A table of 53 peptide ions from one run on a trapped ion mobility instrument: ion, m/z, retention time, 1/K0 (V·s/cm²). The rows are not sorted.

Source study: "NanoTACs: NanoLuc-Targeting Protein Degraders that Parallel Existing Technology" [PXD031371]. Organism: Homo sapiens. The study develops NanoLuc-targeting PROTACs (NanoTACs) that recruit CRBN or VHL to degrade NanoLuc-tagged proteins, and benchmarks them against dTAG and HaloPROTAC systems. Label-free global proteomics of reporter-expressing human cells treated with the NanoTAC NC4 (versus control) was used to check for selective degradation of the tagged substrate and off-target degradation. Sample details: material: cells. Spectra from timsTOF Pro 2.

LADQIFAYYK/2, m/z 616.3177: 83.3 min, 1/K0 0.932
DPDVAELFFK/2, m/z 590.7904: 99.6 min, 1/K0 0.878
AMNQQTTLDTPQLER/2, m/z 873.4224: 60.8 min, 1/K0 1.054
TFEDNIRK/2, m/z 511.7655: 33.3 min, 1/K0 0.830
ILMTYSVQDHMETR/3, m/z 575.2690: 64.3 min, 1/K0 0.840
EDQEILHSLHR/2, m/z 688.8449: 45.1 min, 1/K0 0.976
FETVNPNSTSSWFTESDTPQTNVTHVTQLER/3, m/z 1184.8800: 92.0 min, 1/K0 1.097
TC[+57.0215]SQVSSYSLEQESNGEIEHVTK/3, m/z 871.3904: 66.8 min, 1/K0 0.976
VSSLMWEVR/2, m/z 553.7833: 74.0 min, 1/K0 0.849
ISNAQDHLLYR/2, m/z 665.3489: 45.2 min, 1/K0 0.961
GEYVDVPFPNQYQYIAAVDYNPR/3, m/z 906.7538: 115.3 min, 1/K0 0.972
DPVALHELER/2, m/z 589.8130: 53.9 min, 1/K0 0.906
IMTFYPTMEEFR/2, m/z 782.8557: 96.2 min, 1/K0 1.005
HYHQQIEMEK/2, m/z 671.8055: 13.5 min, 1/K0 0.939
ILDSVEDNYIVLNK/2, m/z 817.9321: 86.5 min, 1/K0 1.053
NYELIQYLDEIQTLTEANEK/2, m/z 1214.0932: 112.3 min, 1/K0 1.285
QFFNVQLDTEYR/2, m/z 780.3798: 88.8 min, 1/K0 1.038
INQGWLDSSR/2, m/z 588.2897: 54.5 min, 1/K0 0.885
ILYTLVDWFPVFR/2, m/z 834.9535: 116.7 min, 1/K0 1.059
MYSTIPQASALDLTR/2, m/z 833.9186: 85.7 min, 1/K0 1.058
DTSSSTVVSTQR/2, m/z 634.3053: 33.4 min, 1/K0 0.912
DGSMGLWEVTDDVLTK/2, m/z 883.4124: 105.1 min, 1/K0 1.076
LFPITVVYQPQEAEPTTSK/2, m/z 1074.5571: 93.8 min, 1/K0 1.186
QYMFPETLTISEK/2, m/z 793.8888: 89.8 min, 1/K0 1.038
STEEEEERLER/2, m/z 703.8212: 32.8 min, 1/K0 0.954
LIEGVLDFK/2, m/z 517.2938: 86.1 min, 1/K0 0.825
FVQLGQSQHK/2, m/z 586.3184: 32.5 min, 1/K0 0.906
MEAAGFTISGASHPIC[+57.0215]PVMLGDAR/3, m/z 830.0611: 91.2 min, 1/K0 0.976
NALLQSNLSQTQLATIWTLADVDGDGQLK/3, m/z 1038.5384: 111.7 min, 1/K0 1.209
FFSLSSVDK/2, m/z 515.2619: 72.3 min, 1/K0 0.827
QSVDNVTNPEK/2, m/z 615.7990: 35.0 min, 1/K0 0.887
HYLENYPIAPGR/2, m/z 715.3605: 56.0 min, 1/K0 0.975
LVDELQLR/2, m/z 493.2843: 71.8 min, 1/K0 0.817
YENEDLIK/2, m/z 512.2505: 45.9 min, 1/K0 0.861
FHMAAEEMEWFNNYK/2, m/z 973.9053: 91.8 min, 1/K0 1.106
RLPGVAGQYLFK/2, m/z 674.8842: 74.2 min, 1/K0 0.971
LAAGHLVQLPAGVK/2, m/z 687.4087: 66.2 min, 1/K0 0.999
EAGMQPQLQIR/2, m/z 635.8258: 58.3 min, 1/K0 0.915
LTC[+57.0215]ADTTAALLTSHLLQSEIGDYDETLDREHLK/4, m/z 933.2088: 104.1 min, 1/K0 1.042
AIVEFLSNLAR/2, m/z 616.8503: 98.1 min, 1/K0 0.932
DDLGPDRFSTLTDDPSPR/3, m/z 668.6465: 74.6 min, 1/K0 0.879
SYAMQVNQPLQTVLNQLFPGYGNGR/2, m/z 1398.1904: 114.9 min, 1/K0 1.338
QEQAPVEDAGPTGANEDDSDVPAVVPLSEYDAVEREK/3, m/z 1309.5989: 90.9 min, 1/K0 1.133
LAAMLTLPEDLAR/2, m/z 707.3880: 96.0 min, 1/K0 1.009
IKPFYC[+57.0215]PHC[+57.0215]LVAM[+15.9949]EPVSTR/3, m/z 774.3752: 110.9 min, 1/K0 0.891
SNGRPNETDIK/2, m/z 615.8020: 12.2 min, 1/K0 0.874
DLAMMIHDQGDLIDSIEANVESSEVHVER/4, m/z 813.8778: 109.7 min, 1/K0 1.009
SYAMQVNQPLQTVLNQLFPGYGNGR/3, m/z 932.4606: 114.9 min, 1/K0 0.980
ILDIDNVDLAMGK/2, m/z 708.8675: 92.2 min, 1/K0 0.998
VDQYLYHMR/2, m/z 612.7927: 49.6 min, 1/K0 0.928
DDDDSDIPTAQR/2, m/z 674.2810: 43.1 min, 1/K0 0.921
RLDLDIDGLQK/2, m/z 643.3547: 70.2 min, 1/K0 0.939
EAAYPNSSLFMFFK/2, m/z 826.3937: 105.6 min, 1/K0 1.049